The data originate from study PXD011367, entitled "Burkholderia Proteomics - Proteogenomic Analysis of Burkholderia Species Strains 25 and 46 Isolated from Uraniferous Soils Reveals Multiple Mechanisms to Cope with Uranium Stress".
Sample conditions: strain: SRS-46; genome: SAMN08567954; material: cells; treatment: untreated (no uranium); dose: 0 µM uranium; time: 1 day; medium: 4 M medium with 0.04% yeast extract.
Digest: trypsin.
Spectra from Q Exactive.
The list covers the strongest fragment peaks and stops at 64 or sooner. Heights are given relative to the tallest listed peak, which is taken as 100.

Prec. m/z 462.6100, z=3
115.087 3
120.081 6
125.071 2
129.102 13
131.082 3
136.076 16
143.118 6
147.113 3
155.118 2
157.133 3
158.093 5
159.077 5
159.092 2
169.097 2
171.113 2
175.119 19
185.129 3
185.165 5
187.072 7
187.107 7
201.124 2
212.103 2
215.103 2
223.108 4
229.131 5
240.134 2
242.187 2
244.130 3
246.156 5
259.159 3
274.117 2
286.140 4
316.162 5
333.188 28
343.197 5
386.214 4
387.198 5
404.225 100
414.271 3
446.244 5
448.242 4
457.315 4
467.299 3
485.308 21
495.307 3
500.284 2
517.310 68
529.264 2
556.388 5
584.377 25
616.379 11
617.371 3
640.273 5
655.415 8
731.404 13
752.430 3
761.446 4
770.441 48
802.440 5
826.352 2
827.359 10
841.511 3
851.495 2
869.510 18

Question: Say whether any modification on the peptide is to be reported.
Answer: The answer is no.

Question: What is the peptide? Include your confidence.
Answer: KLTAAVADVIASAR 99%

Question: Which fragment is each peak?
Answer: 404.225 y4, 517.310 y5, 770.441 b8, 333.188 y3, 584.377 b6, 485.308 b5, 175.119 y1, 869.510 b9, 731.404 y7, 616.379 y6, 655.415 b7, 187.072 internal-AD, 187.107 internal-DV-CO, 143.118 internal-AV-CO, 158.093 y1-NH3, 316.162 y3-NH3, 159.077 internal-AS, 246.156 y2, 343.197 internal-TAAV, 387.198 y4-NH3, 802.440 y8, 229.131 y2-NH3, 286.140 internal-VAD, 386.214 y4-H2O, 457.315 a5, 157.133 internal-IA-CO, 185.129 internal-IA, 131.082 internal-AS-CO, 244.130 internal-TAA, 752.430 b8-H2O, 467.299 b5-H2O, 414.271 b4, 259.159 y5++, 841.511 a9, 171.113 internal-AV, 215.103 internal-DV, 500.284 y5-NH3, 242.187 b2, 851.495 b9-H2O

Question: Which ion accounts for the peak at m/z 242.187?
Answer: The signal at m/z 242.187 is annotated b2: the first 2 residues (KL), charge 1+.